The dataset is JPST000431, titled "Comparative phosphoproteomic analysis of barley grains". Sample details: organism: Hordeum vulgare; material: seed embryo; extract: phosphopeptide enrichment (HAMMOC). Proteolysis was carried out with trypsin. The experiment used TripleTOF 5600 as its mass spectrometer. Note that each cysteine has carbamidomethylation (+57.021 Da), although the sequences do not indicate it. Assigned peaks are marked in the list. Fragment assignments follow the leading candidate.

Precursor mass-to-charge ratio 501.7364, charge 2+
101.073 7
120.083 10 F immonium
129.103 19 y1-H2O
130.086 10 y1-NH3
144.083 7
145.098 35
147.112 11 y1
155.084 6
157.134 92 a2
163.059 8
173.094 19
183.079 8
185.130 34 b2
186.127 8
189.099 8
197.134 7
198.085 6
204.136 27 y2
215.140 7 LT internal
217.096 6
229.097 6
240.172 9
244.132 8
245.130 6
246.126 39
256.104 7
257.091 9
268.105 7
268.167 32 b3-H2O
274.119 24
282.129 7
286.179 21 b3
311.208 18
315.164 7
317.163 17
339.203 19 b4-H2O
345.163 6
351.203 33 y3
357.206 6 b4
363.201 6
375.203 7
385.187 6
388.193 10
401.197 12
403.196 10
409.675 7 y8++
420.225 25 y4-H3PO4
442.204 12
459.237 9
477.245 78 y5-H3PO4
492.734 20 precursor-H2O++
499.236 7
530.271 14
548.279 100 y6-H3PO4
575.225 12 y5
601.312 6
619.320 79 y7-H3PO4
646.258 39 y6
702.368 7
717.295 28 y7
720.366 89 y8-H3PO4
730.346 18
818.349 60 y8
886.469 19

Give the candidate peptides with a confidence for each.
ALTAAGS[+79.9663]FGK [99%]

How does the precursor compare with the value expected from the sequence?
The m/z calculates to 501.7364, so the error is -0.1 ppm.